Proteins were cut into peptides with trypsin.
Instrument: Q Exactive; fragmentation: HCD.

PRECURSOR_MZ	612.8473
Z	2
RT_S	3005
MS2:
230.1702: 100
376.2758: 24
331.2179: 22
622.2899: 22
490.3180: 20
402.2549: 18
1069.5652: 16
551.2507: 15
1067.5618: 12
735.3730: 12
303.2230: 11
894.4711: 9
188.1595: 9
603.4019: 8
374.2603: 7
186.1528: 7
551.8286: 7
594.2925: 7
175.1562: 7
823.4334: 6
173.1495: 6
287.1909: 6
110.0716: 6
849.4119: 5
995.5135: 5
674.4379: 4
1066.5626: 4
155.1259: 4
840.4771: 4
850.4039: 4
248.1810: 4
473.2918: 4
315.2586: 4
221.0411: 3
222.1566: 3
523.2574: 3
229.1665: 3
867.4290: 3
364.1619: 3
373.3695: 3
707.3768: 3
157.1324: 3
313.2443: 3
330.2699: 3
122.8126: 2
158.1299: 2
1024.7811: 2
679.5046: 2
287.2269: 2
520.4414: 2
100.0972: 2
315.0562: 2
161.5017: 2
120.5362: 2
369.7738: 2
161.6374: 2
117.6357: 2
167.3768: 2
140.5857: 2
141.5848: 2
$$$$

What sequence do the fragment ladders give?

The precursor ion at m/z 612.8473 carries charge 2+, so its neutral mass is 1223.680 Da.

y ions read from the C-terminal end; the starting point is water plus a proton (19.018):
y1 376.2758: +357.2580 = K(+229.16)
y2 490.3180: +114.0422 = N
y3 603.4019: +113.0839 = L/I
y4 674.4379: +71.0360 = A
y5 823.4334: +148.9955 = C(+45.99)
y6 894.4711: +71.0377 = A
Intact peptide (MH+) less the final y ion: 330.22 = T with the terminal +229.16

The b series goes from the N-terminus, and its starting value is a proton (1.007):
b1 331.2179: +330.2106 = T with the terminal +229.16
b2 402.2549: +71.0370 = A
b3 551.2507: +148.9958 = C(+45.99)
b4 622.2899: +71.0392 = A
b5 735.3730: +113.0831 = L/I
b6 849.4119: +114.0389 = N
Spacing between the final b ion and MH+ minus water: 357.26 = K(+229.16)

The spectrum is assigned to [TMT6plex]-TAC[Methylthio]AINK[TMT6plex], calculated mass 1223.677 Da. The ladders do not distinguish L from I.

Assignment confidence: confident, 99%
Ion assignments: int(AC[Methylthio]) at 221.0411; tag ion at 230.1702; a1 at 303.2230; b1 at 331.2179; a2 at 374.2603; y1 at 376.2758; b2 at 402.2549; y2-NH3 at 473.2918; y2 at 490.3180; a3 at 523.2574; b3 at 551.2507; a4 at 594.2925; y3 at 603.4019; b4 at 622.2899; y4 at 674.4379; a5 at 707.3768; b5 at 735.3730; y5 at 823.4334; b6 at 849.4119; y6 at 894.4711